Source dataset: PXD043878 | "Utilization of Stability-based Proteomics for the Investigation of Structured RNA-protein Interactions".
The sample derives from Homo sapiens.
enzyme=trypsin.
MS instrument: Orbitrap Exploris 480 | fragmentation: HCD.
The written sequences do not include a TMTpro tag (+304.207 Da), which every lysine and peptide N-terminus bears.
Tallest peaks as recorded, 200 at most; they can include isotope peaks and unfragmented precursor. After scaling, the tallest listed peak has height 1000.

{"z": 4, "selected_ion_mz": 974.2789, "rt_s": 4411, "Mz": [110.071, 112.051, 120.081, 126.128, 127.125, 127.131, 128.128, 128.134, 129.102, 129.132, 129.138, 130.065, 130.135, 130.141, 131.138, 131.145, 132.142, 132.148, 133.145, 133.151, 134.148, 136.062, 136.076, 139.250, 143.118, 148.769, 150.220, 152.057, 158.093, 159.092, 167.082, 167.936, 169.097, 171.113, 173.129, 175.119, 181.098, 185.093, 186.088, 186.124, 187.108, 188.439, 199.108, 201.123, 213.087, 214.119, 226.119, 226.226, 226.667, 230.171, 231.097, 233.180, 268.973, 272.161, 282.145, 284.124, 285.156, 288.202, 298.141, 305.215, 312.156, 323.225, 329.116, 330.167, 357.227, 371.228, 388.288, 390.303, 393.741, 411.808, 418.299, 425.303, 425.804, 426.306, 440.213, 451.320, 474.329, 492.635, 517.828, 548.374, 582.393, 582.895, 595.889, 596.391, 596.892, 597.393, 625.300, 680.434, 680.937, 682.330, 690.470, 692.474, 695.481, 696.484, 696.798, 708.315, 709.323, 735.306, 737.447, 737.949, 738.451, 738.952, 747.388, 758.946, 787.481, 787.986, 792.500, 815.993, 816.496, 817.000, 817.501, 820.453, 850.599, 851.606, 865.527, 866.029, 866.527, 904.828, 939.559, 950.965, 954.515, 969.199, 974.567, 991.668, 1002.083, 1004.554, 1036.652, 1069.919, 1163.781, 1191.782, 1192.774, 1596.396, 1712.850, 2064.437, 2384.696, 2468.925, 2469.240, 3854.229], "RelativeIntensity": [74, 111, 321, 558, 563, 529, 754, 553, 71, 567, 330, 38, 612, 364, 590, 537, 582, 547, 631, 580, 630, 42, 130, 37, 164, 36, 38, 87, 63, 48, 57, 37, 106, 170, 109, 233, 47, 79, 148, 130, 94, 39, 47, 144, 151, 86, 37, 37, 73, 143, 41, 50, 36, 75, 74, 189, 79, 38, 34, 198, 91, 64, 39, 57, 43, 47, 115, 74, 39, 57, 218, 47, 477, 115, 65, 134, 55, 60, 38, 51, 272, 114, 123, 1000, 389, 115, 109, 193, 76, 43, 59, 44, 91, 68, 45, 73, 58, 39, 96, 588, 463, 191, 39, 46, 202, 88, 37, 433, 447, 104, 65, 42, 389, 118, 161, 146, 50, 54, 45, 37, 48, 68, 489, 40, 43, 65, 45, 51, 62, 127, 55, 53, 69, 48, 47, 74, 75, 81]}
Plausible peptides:
1. LKPPFPADVGVFGCPTTVANVETVAVSPTICR: 0.90
Elemental formula: C164[13C]14H287N39[15N]4O49S2
Calculated monoisotopic mass: 3893.1080 Da
Error: -5.5 ppm
Cleavages seen: 10 of 31
Organism: Homo sapiens
Precursor neutral mass: 3893.086 Da
Fragment matches: imm(F) = 120.081, reporter = 126.128, reporter = 127.125, reporter = 127.131, reporter = 128.128, reporter = 128.134, reporter = 129.132, reporter = 129.138, reporter = 130.135, reporter = 130.141, reporter = 131.138, reporter = 131.145, reporter = 132.142, reporter = 132.148, reporter = 133.145, reporter = 133.151, reporter = 134.148, int VA-CO = 143.118, y1-NH3 = 158.093, int SP-H2O = 167.082, int PA = 169.097, int VA = 171.113, int TV-CO = 173.129, y1 = 175.119, int PT-H2O = 181.098, int SP = 185.093, int AN = 186.088, int NV-CO = 186.124, int VS = 187.108, int PT = 199.108, int TV = 201.123, int ET-H2O = 213.087, int NV = 214.119, int ET = 231.097, int TVA = 272.161, int PAD = 284.124, int VAN = 285.156, whole tag = 305.215, int VET-H2O = 312.156, int VET = 330.167, int TVAV = 371.228, a1 = 390.303, b1 = 418.299, b2++ = 425.804, b2++ 13C = 426.306, int PADVG = 440.213, b3++ = 474.329, b5++ = 596.391, b5++ 13C = 596.892, b5++ 13C2 = 597.393, int PPFPAD = 625.300, b7++ = 680.434, b7++ 13C = 680.937, b8++ = 737.949, b8++ 13C = 738.451, b8++ 13C2 = 738.952, b9++ = 787.481, b9++ 13C = 787.986, b10++ = 815.993, b10++ 13C = 816.496, b10++ 13C2 = 817.000, b10++ 13C3 = 817.501, b2 = 850.599, b2 13C = 851.606, b11++ = 865.527, b11++ 13C = 866.029, b11++ 13C2 = 866.527, a5 = 1163.781, b5 = 1191.782